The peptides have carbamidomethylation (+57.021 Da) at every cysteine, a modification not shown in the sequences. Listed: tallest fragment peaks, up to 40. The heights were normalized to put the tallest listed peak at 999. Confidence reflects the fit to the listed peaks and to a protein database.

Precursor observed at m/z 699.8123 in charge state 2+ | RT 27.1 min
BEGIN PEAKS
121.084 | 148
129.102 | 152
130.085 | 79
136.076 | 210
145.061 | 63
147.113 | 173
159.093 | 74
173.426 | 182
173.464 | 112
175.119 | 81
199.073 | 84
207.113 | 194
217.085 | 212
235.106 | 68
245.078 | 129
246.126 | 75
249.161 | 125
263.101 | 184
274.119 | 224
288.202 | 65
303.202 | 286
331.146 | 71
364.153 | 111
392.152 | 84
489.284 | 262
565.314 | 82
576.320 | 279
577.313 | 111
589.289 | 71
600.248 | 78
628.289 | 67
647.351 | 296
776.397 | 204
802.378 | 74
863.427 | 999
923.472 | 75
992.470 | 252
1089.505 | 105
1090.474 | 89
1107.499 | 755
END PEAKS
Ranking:
1) GSFDESEASWGVK [high]
Theoretical neutral mass: 1397.6099 Da | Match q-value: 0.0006 | Protein's organism: Fusobacterium nucleatum | Observed mass: 1397.610 Da | Stretches of unproven order: G1-S2, G11-V12
Peak identities: 129.102 [y1-H2O]; 130.085 [y1-NH3]; 145.061 [b2]; 147.113 [y1]; 159.093 [immonium W]; 199.073 [int ES-H2O]; 207.113 [int SF-CO]; 217.085 [int ES]; 235.106 [int SF]; 245.078 [int DE]; 263.101 [int FD]; 274.119 [b3-H2O]; 303.202 [y3]; 489.284 [y4]; 576.320 [y5]; 647.351 [y6]; 776.397 [y7]; 863.427 [y8]; 992.470 [y9]; 1090.474 [y10-NH3]; 1107.499 [y10]

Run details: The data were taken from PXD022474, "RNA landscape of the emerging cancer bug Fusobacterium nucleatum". The sample was prepared from Fusobacterium nucleatum subsp. nucleatum ATCC 23726. Sample details: strain: ATCC 23726. Proteins were digested with trypsin. The peptide ions were fragmented by HCD; the mass spectrometer was Orbitrap Fusion.